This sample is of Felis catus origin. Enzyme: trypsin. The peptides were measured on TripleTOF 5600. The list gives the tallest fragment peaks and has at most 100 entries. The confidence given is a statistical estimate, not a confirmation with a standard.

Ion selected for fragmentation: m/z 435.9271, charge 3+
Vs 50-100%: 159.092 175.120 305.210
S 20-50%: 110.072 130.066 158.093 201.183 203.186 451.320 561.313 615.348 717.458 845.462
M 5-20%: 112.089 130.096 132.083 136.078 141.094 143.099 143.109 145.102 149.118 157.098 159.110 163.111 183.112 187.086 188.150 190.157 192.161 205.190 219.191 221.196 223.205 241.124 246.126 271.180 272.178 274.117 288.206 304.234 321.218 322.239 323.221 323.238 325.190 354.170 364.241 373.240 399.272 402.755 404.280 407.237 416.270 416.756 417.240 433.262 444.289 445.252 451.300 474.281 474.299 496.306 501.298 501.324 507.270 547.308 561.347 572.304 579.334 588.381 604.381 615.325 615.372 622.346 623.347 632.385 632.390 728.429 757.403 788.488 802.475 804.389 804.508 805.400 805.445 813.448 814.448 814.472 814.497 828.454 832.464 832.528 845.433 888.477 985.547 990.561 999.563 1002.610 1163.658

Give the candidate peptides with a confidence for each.
[iTRAQ8plex]-RGNLSWLR, probability 99%

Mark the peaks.
imm(R-NH3): 112.089
y1-NH3: 158.093
imm(W): 159.092
y1: 175.120
y2-NH3: 271.180
y2: 288.206
b4(2+): 373.240
b5(2+): 416.756
y3: 474.281
y4: 561.313
a3: 604.381
b3-NH3: 615.348
b3: 632.385
b4-NH3: 728.429
b5-H2O: 814.472
y7-NH3: 828.454
y7: 845.462

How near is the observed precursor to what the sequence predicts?
The calculated m/z equals 435.9279; accordingly, the error equals -1.9 ppm.

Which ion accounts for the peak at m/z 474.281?
The signal at m/z 474.281 corresponds to y3, namely the last 3 residues (WLR), charge 1+.

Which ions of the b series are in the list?
b3, b4 and b5.

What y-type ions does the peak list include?
y1, y2, y3, y4 and y7.